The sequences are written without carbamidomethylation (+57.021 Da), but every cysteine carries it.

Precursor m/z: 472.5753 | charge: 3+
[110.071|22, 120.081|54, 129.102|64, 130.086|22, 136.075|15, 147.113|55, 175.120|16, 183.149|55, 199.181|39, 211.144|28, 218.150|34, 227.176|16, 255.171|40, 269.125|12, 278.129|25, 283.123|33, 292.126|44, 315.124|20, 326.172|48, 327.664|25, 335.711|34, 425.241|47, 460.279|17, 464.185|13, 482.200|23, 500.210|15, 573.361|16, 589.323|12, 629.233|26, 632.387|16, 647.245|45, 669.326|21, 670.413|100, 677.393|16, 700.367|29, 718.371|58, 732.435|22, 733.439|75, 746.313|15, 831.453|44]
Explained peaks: 147.113 [y1], 460.279 [y4], 573.361 [y5], 670.413 [y6], 335.711 [y6++], 500.210 [b5], 647.245 [b6], 746.313 [b7], 129.102 [y1-H2O], 130.086 [y1-NH3], 482.200 [b5-H2O], 629.233 [b6-H2O], 315.124 [b6-H2O++], 326.172 [internal-PID], 425.241 [internal-VPID], 110.071 [immonium H]
Proposed sequence: STHSSM(ox)VPIDVVK, probability 0.90
PTMs: oxidation on M6 | Elemental formula: C60H102N16O21S | Calculated mass: 1414.7126 Da | Bonds covered: 6 of 12 | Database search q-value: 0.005 | Protein match: Mitochondrial phosphate carrier protein (MIR1, P23641) | Precursor neutral mass: 1414.704 Da | Residues the ladder does not order: S1-S5, D10-V12

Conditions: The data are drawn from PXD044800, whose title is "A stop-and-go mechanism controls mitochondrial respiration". The origin of the sample is Saccharomyces cerevisiae. Sample details: material: mitochondria. Digestion enzyme: trypsin. The measurements were made on Orbitrap Exploris 480.